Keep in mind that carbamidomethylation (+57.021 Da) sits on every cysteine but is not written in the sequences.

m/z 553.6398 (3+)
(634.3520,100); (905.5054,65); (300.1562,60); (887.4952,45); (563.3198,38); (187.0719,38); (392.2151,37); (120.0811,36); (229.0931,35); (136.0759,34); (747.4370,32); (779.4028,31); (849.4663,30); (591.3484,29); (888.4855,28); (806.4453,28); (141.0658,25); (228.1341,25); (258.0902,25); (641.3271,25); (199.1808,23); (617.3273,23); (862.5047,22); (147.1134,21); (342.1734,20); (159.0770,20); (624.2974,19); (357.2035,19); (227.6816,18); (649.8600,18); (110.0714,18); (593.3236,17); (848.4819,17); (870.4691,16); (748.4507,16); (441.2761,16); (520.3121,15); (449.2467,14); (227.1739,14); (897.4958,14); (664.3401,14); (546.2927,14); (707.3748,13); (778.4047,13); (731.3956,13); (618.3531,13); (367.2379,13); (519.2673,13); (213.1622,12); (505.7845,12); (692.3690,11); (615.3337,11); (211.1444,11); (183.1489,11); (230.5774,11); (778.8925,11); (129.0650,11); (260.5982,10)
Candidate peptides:
#1 ADLINNLGTIAK(+43.01)SGTK: 90%
Modified residues: carbamylation on K12; Chemical formula: C70H123N21O25; Calculated monoisotopic mass: 1657.8999 Da; Explained intensity: 51%; Bond coverage: 10 of 15; Measured neutral mass: 1657.898 Da
Interpreted peaks: 147.1134 = y1, 159.0770 = a2, 187.0719 = b2, 199.1808 = internal-LI-CO, 227.1739 = internal-LI, 228.1341 = internal-IN, 229.0931 = internal-NN, 300.1562 = b3, 392.2151 = y4, 546.2927 = y5-NH3, 563.3198 = y5, 615.3337 = y12-NH3²⁺, 617.3273 = y6-NH3, 624.2974 = b6-NH3, 634.3520 = y6, 641.3271 = b6, 747.4370 = y7, 848.4819 = y8, 887.4952 = y9-H2O, 888.4855 = y9-NH3, 905.5054 = y9

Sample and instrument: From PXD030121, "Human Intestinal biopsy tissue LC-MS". The specimen is from Homo sapiens. Biopsy ground in liquid nitrogen, TCA/acetone precipitation, urea solubilisation, reduction/alkylation, trypsin digestion; EASY-nLC 1200 nanoflow LC, Orbitrap Exploris 480, label-free. Sample conditions: material: colon biopsy tissue; clinical group: severe ulcerative colitis; treatment: none (no infliximab history). The protease here was trypsin. MS/MS on Orbitrap Exploris 480, fragmentation by HCD.